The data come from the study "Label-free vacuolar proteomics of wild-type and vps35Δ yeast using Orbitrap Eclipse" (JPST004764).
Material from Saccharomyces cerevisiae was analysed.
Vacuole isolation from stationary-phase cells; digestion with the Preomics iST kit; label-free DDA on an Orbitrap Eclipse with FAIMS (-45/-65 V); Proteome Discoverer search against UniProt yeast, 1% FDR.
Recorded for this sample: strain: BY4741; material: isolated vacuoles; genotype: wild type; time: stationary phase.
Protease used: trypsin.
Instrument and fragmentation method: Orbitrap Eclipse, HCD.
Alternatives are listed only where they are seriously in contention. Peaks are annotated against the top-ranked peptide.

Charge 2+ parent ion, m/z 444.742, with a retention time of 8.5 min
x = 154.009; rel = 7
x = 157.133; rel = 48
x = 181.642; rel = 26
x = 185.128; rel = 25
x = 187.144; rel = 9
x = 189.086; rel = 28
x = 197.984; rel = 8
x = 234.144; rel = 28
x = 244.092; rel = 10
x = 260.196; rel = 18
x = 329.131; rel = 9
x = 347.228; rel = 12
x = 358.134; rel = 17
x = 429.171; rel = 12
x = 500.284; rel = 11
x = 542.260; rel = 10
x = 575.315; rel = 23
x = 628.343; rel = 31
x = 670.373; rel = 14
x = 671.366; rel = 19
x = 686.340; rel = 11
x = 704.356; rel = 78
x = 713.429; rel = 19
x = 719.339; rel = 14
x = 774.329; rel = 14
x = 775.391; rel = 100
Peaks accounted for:
y2 +SK 234.144
y3 +I 347.228
y5 +NN 575.315
y6 +E 704.356
y7 +A 775.391
b2 +LA 185.128
b5 +ENN 542.260
y6-H2O 686.340
a2 157.133
int EN 244.092
int ENN 358.134
int AENN 429.171
Sequence: LAENNISK
Assignment confidence: 99%
Other contenders: n/a
Mods: none; Elemental formula: C37H65N11O14; Monoisotopic mass: 887.4712 Da; Bond coverage: 5 of 7; Neutral mass: 887.469 Da; Cleavage: one end was not made by the enzyme; Stretches of unproven order: S7-K8